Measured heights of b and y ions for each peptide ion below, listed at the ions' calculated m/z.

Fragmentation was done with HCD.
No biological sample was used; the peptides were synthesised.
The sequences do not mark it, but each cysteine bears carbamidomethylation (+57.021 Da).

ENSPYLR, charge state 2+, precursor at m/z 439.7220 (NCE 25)
548.319(100) <y4+>
274.663(70) <y4++>
635.351(51) <y5+>
451.266(38) <y3+>
288.203(31) <y2+>
175.119(27) <y1+>
318.179(21) <y5++>
244.093(13) <b2+>
749.394(5) <y6+>
331.125(4) <b3+>

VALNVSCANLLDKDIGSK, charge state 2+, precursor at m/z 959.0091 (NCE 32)
1420.710(100) <y13+>
398.240(84) <b4+>
404.250(71) <y4+>
291.166(63) <y3+>
171.113(62) <b2+>
647.372(54) <y6+>
762.399(47) <y7+>
875.483(39) <y8+>
284.197(38) <b3+>
873.956(33) <y16++>
1333.678(33) <y12+>
1102.610(32) <y10+>
519.277(31) <y5+>
1173.647(29) <y11+>
817.414(27) <y15++>
710.859(23) <y13++>
497.308(22) <b5+>
988.567(20) <y9+>
234.145(17) <y2+>
1519.778(16) <y14+>
147.113(15) <y1+>
1513.768(15) <b14+>
760.393(11) <y14++>
909.475(10) <y17++>
1633.821(10) <y15+>
584.340(6) <b6+>
929.451(5) <b9+>
1042.535(5) <b10+>
667.343(4) <y12++>
1155.619(4) <b11+>
815.408(3) <b8+>

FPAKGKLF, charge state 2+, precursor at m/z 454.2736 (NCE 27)
380.739(100) <y7++>
663.419(30) <y6+>
760.472(22) <y7+>
166.086(14) <y1+>
371.734(13) <b7++>
592.382(10) <y5+>
245.128(9) <b2+>
742.461(9) <b7+>
629.377(7) <b6+>
464.287(6) <y4+>
279.170(5) <y2+>
332.213(3) <y6++>
444.261(3) <b4+>

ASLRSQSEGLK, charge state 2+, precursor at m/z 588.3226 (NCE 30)
916.448(100) <b9+>
1029.532(90) <b10+>
859.427(54) <b8+>
317.218(51) <y3+>
260.197(23) <y2+>
458.728(20) <b9++>
748.384(15) <y7+>
730.384(14) <b7+>
643.352(11) <b6+>
428.262(10) <b4+>
533.293(8) <y5+>
552.804(8) <y10++>
509.288(6) <y9++>
159.076(3) <b2+>
430.217(3) <b8++>
452.746(3) <y8++>
515.294(3) <b5+>
446.261(2) <y4+>

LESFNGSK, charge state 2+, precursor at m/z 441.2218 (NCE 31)
639.310(100) <y6+>
768.352(51) <y7+>
243.134(24) <b2+>
291.166(20) <y3+>
405.209(18) <y4+>
147.113(14) <y1+>
552.278(9) <y5+>
234.145(5) <y2+>